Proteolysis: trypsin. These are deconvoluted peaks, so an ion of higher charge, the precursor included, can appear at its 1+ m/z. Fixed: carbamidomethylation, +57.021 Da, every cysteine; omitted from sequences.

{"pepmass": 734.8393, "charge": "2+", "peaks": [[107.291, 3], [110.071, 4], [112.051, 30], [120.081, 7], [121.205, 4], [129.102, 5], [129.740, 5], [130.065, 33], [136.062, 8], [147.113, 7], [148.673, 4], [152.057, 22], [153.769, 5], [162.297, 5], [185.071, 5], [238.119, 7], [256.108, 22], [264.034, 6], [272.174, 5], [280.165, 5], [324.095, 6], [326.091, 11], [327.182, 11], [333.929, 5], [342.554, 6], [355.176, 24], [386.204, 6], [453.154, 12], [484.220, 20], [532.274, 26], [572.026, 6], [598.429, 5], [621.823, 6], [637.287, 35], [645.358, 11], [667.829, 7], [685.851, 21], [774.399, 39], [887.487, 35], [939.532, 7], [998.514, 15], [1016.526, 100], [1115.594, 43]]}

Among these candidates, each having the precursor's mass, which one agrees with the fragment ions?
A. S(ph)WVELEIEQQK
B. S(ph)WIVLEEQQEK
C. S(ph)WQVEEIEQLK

A, that is, S(ph)WVELEIEQQK.

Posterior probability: 99%
Peaks accounted for:
147.113,y1
532.274,y4
645.358,y5
774.399,y6
887.487,y7
1016.526,y8
1115.594,y9
453.154,b3
129.102,y1-18
386.204,y3-17
998.514,y8-18
256.108,b2-98
355.176,b3-98
484.220,b4-98
326.091,a2
685.851,p-98^2